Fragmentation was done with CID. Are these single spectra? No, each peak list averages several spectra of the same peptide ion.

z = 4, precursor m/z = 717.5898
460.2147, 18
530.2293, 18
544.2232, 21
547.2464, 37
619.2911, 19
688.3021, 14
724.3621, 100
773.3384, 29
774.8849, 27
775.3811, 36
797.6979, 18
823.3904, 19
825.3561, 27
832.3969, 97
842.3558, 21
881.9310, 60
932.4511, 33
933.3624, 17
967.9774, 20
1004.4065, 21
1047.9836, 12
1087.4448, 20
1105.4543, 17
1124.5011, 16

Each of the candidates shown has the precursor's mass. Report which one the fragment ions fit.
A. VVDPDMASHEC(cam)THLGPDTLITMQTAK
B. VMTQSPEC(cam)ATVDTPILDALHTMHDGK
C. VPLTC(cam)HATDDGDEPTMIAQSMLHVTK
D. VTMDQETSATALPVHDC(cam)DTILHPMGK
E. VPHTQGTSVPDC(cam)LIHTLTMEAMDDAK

Answer: B

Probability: 0.99
Peak labels: 688.3021 is y6, 825.3561 is y7, 1124.5011 is y10, 619.2911 is y11^2+, 724.3621 is y13^2+, 774.8849 is y14^2+, 832.3969 is y15^2+, 881.9310 is y16^2+, 932.4511 is y17^2+, 967.9774 is y18^2+, 1047.9836 is y19^2+, 460.2147 is b4, 547.2464 is b5, 773.3384 is b7, 933.3624 is b8, 1004.4065 is b9, 1105.4543 is b10, 823.3904 is y15-18^2+, 530.2293 is b5-17, 1087.4448 is b10-18, 775.3811 is y14^2+ isotope